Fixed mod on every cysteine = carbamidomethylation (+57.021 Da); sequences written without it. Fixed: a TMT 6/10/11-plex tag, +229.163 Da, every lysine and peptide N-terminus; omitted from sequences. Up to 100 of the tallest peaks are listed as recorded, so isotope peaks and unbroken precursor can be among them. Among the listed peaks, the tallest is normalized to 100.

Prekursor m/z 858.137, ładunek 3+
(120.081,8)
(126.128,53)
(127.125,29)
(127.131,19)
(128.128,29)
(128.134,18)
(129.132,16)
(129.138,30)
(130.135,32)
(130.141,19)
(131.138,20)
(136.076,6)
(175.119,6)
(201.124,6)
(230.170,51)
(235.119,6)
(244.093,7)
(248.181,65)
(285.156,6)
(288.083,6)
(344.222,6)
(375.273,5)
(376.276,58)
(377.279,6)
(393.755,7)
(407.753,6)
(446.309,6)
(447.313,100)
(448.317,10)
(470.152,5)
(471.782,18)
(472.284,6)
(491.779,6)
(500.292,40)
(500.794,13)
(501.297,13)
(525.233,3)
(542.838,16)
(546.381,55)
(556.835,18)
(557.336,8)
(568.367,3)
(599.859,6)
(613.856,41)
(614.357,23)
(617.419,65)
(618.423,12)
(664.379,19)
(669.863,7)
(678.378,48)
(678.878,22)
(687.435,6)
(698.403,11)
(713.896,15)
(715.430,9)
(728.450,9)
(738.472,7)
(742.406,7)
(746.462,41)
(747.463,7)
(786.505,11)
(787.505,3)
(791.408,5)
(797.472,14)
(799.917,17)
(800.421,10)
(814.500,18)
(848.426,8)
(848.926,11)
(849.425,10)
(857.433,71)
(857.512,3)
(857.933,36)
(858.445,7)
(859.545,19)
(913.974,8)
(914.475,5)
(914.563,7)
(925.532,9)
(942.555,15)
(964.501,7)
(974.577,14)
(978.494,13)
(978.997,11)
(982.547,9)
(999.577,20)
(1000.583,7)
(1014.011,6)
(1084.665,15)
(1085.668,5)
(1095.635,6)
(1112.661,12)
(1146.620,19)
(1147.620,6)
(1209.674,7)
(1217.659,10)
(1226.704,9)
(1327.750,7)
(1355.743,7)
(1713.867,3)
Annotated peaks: 376.28 = y1+ +K; 447.31 = y2+ +A; 546.38 = y3+ +V; 617.42 = y4+ +A; 746.46 = y5+ +E; 974.58 = y7+ +DL; 1146.62 = y9+ +GD; 1217.66 = y10+ +A; 715.43 = b4+; 814.50 = b5+ +V; 407.75 = b5++; 942.56 = b6+ +Q; 471.78 = b6++; 999.58 = b7+ +G; 500.29 = b7++; 1112.66 = b8+ +L; 556.84 = b8++; 1226.70 = b9+ +N; 613.86 = b9++; 1355.74 = b10+ +E; 678.38 = b10++; 713.90 = b11++ +A; 742.41 = b12++ +G; 799.92 = b13++ +D; 1713.87 = b14+ +D; 913.97 = b15++ +L; 978.49 = b16++ +E; 1014.01 = b17++ +A; 728.45 = y5-H2O+; 698.40 = b4-NH3+; 797.47 = b5-NH3+; 925.53 = b6-NH3+; 982.55 = b7-NH3+; 491.78 = b7-NH3++; 1095.64 = b8-NH3+; 1209.67 = b9-NH3+; 669.86 = b10-NH3++; 791.41 = b13-NH3++; 848.43 = b14-H2O++; 848.93 = b14-NH3++; 687.44 = a4+; 786.51 = a5+; 914.56 = a6+; 1084.67 = a8+; 1327.75 = a10+; 244.09 = int NE; 285.16 = int VQG; 288.08 = int GDD; 230.17 = whole tag; 126.13 = tag reporter; 127.13 = tag reporter; 127.13 = tag reporter; 128.13 = tag reporter; 128.13 = tag reporter; 129.13 = tag reporter; 129.14 = tag reporter; 130.14 = tag reporter; 130.14 = tag reporter; 131.14 = tag reporter; 377.28 = y1+ isotope; 448.32 = y2+ isotope; 472.28 = b6++ isotope; 500.79 = b7++ isotope; 501.30 = b7++ 2nd isotope; 557.34 = b8++ isotope; 614.36 = b9++ isotope; 618.42 = y4+ isotope; 678.88 = b10++ isotope; 747.46 = y5+ isotope; 787.51 = a5+ isotope; 800.42 = b13++ isotope; 849.43 = b14-NH3++ isotope; 914.48 = b15++ isotope; 979.00 = b16++ isotope; 1000.58 = b7+ isotope; 1085.67 = a8+ isotope; 1147.62 = y9+ isotope
Possible identities:
1. RDTLVQGLNEAGDDLEAVAK (99%)
Mods: only the fixed ones
Molecular formula: C104[13C]8H188N28[15N]2O38
Calculated monoisotopic mass: 2571.3910 Da
Intensity explained: 81%
Cleavages seen: 16 of 19
Measured neutral mass: 2571.389 Da
Residues whose order the peaks leave open: R1-L4

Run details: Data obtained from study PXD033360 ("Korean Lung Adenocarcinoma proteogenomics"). The sample comes from Homo sapiens. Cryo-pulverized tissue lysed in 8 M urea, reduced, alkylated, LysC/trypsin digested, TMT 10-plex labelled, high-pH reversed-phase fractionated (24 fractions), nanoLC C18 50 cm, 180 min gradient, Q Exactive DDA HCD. Recorded for this sample: material: lung tissue; clinical group: never-smoker lung adenocarcinoma without EGFR or ALK alteration; extract: tryptic peptides, high-pH reversed-phase fraction, global proteome; fraction: 23. The enzyme used for digestion was trypsin. Precursors were fragmented using HCD; instrument: Q Exactive.